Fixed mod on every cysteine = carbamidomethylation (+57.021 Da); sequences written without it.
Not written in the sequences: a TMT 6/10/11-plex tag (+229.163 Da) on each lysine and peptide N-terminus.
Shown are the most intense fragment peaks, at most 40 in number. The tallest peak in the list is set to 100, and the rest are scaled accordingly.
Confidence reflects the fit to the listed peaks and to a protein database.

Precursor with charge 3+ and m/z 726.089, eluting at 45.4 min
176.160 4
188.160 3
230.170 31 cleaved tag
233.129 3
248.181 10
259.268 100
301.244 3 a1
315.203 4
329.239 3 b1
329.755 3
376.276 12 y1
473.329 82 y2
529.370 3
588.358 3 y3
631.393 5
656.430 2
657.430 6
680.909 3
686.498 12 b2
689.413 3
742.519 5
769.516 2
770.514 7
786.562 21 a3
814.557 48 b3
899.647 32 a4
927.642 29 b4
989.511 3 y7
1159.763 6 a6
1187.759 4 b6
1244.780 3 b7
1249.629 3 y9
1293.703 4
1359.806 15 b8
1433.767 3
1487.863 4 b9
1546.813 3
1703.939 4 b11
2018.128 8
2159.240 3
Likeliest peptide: VKQLPYGDQTDPK (prob. 0.99)
PTMs: only the fixed ones
Theoretical neutral mass: 2175.2508 Da
Source protein: Putative aldehyde dehydrogenase AldY (aldY, P94358)
Observed mass: 2175.245 Da
Order not fixed by the main ion series: P5-Y6

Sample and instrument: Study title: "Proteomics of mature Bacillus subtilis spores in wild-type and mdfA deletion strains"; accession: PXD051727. Sample from Bacillus subtilis PY79. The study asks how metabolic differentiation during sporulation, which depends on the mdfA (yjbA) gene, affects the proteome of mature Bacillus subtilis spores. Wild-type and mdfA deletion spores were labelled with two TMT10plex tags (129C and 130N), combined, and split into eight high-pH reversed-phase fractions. The sample: strain: PY79; material: mature spores; extract: high pH reversed-phase peptide fraction; fraction: 5. Enzyme used for proteolysis: trypsin. The instrument was Orbitrap Fusion.